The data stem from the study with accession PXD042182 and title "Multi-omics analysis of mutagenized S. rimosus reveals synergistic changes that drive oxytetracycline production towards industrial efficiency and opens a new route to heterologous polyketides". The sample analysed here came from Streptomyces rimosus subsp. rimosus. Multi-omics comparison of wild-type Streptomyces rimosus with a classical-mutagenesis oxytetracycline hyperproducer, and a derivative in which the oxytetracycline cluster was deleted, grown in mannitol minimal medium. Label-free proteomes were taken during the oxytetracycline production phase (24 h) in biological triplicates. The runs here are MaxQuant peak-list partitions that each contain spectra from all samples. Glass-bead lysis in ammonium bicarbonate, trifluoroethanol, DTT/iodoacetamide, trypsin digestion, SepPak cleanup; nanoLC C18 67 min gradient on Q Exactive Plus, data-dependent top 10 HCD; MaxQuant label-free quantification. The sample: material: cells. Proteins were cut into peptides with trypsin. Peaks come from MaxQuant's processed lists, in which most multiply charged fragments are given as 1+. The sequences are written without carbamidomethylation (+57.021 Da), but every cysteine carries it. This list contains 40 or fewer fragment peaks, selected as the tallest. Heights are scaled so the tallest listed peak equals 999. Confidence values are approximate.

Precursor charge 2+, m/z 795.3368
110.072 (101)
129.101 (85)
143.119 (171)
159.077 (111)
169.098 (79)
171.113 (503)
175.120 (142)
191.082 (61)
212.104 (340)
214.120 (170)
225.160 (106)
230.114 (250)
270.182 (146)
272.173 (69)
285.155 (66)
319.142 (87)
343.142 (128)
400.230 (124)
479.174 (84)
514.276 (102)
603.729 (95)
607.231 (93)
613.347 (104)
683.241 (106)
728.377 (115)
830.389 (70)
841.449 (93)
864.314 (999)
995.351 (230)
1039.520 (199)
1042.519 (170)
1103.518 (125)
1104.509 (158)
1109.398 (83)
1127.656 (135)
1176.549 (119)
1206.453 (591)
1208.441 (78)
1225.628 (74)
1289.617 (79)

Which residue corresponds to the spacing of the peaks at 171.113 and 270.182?
The difference is 99.069, which corresponds to valine (V), residue mass 99.068.

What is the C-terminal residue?
Tyrosine, i.e. Y.

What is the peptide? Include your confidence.
- VAVNPNMPCGACHY (confidence 99%)

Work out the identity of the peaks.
[(110.07, "immonium H"), (143.12, "a2"), (171.11, "b2"), (212.10, "internal NP"), (214.12, "internal VN"), (270.18, "b3"), (285.16, "internal AVN"), (319.14, "y2"), (343.14, "internal PNM"), (479.17, "y3"), (603.73, "y10^2+"), (607.23, "y5"), (683.24, "internal PCGACH"), (864.31, "y7"), (995.35, "y8"), (1109.40, "y9"), (1206.45, "y10")]